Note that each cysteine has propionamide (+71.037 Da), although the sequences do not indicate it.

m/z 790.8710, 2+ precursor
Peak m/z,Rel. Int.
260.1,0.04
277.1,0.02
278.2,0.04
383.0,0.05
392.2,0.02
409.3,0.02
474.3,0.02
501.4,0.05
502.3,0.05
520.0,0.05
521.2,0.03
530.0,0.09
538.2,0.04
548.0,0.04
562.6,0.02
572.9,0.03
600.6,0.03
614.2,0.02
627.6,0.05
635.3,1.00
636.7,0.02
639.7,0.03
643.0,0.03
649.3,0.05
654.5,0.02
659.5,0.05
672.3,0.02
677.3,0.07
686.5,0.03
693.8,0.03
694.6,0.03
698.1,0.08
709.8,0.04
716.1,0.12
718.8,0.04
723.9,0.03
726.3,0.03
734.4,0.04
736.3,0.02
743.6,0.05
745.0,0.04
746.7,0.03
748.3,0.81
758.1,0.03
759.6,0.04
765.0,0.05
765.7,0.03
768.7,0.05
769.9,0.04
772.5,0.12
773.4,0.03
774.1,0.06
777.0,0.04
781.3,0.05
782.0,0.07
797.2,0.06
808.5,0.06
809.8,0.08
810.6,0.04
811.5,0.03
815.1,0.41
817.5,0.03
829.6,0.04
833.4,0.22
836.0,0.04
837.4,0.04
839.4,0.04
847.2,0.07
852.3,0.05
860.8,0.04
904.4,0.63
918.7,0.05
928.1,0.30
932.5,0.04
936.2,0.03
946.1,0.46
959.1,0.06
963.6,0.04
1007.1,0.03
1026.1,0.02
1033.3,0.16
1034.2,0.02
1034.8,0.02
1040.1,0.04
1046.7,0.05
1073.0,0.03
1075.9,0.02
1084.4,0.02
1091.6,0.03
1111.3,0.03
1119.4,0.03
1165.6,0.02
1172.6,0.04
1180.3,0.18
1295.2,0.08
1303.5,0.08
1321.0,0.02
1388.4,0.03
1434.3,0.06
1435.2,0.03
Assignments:
| m/z | ion |
|---|---|
| 278.2 | y2 +MK |
| 538.2 | y4 +EM |
| 635.3 | y5 +P |
| 748.3 | y6 +L |
| 847.2 | y7 +V |
| 904.4 | y8 +G |
| 1033.3 | y9 +E |
| 1180.3 | y10 +F |
| 698.1 | y12++ +VD |
| 548.0 | b5 |
| 677.3 | b6 +E |
| 833.4 | b8 +GV |
| 946.1 | b9 +L |
| 1303.5 | b12 +PEM |
| 383.0 | b4-H2O |
| 530.0 | b5-H2O |
| 716.1 | b7-H2O |
| 815.1 | b8-H2O |
| 1034.2 | y9 M+1 |
ID: EGVDFEGVLPEMMK 99%
Mods: none | Formula: C69H109N15O23S2 | Calculated monoisotopic mass: 1579.7262 Da | Precursor mass error: +0.8 ppm | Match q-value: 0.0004 | Protein match: pyridoxal kinase (CPZ25_004070, A0A4P9C5A3) | Position in protein: 273-286 | Stretches of unproven order: E1-G2, V3-D4, E11-M12, M13-K14

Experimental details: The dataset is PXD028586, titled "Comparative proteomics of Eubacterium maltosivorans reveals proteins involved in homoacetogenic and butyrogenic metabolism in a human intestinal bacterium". Material from Eubacterium maltosivorans was analysed. Recorded for this sample: material: cells; time: late exponential phase. The digesting enzyme was trypsin. Note that the data were acquired on LTQ Orbitrap with CID fragmentation. The fragment scans are low resolution (about ±0.5 m/z).